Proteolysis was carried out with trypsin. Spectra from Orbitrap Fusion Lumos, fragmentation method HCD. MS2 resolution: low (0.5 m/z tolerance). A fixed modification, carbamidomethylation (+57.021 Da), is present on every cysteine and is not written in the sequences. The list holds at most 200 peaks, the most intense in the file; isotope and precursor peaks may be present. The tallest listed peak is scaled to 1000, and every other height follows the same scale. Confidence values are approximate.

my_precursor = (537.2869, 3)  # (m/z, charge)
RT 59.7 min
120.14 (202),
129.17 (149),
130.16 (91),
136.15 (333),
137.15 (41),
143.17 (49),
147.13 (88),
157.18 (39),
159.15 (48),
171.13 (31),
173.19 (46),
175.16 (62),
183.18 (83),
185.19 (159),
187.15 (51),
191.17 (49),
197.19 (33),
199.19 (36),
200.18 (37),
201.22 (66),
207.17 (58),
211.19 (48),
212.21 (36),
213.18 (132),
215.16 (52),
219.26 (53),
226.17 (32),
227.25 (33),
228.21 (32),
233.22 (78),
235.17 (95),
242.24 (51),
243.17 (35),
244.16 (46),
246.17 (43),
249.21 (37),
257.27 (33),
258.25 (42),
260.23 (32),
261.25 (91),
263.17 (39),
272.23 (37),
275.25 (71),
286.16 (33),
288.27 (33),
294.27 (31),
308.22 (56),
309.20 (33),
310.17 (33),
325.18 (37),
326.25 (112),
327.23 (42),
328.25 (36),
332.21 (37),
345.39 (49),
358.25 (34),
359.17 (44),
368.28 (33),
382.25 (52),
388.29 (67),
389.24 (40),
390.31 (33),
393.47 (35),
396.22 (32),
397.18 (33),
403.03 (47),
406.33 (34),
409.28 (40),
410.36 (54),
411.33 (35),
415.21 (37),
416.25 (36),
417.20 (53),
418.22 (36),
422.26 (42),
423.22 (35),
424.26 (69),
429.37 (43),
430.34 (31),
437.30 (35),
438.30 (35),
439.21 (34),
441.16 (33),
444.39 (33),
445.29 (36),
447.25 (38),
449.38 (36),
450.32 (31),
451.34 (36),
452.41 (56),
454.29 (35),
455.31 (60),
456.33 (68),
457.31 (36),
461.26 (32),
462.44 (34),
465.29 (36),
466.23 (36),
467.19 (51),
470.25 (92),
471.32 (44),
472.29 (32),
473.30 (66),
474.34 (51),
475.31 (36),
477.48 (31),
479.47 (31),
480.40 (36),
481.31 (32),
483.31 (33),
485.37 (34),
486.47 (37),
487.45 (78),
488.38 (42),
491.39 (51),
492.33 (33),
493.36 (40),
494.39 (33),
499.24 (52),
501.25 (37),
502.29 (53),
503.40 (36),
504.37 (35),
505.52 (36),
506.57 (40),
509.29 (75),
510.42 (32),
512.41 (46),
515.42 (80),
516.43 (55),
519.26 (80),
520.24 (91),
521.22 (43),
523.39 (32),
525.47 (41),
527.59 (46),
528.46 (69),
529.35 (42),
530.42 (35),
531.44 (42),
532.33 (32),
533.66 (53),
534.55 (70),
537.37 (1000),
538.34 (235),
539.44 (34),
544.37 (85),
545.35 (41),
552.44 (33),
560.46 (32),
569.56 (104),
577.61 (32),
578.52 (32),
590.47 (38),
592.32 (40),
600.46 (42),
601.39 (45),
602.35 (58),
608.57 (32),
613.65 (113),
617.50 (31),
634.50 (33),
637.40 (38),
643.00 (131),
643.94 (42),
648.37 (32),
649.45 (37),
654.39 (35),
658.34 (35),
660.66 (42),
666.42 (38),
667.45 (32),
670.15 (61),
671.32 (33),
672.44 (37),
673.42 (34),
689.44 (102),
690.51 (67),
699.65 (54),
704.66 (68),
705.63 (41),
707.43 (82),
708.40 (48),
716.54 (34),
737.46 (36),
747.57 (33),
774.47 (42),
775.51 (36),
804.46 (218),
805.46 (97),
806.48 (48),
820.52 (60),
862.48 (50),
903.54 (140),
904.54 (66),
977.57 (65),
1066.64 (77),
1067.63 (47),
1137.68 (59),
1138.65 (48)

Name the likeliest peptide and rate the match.
DPLFAYVDSDVLKK [99%]

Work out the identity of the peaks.
120.14 Imm-F, 129.17 y1-H2O, 136.15 Imm-Y, 147.13 y1, 185.19 a2, 213.18 b2, 275.25 y2, 326.25 b3, 388.29 y3, 455.31 b4-H2O, 473.30 b4, 487.45 y4, 544.37 b5, 545.35 b5 M+1, 569.56 y10²⁺, 602.35 y5, 643.00 y11²⁺, 689.44 y6, 707.43 b6, 708.40 b6 M+1, 804.46 y7, 805.46 y7 M+1, 903.54 y8, 904.54 y8 M+1, 1066.64 y9, 1067.63 y9 M+1, 1137.68 y10, 1138.65 y10 M+1

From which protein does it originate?
Uridylate-specific endoribonuclease (A0A913YA47), residues 53 to 66.

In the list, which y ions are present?
y1, y2, y3, y4, y5, y6, y7, y8, y9, y10 and y11.

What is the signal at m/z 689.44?
What appears at m/z 689.44 is y6, namely the last 6 residues (SDVLKK), charge 1+.

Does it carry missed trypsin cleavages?
Number missed: 1, directly after K13.